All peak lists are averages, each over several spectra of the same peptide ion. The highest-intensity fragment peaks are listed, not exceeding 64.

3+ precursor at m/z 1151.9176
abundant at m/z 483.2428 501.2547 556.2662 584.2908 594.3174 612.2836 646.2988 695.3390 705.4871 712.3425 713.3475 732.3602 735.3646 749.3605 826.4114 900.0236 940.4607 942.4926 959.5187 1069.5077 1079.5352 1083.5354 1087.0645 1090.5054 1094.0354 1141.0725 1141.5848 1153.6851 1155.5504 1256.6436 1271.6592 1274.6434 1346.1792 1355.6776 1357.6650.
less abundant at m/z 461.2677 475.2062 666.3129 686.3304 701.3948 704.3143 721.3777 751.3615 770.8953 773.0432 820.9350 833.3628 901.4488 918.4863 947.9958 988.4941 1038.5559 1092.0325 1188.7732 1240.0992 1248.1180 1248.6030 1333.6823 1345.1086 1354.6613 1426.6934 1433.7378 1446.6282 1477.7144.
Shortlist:
#1 ATSLGATFPLPSQPTAVAETSATVSQNLTSFGSSK, probable
Mods: none
Chemical formula: C150H241N39O54
Monoisotopic mass: 3452.7311 Da
Share of listed intensity explained: 41%
Matched peaks: 483.2428 [b6-18], 501.2547 [b6], 584.2908 [b7-18], 612.2836 [y6], 695.3390 [y7-18], 713.3475 [y7], 721.3777 [a8], 749.3605 [b8], 826.4114 [y8], 940.4607 [y9], 959.5187 [b10], 1038.5559 [b11-18], 1083.5354 [y22-17^2], 1092.0325 [y22^2], 1155.5504 [y11], 1248.1180 [y25^2], 1248.6030 [y25^2+i], 1271.6592 [b13], 1355.6776 [y13], 1426.6934 [y14]

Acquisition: Organism of origin: Zea mays. Precursors were fragmented using CID.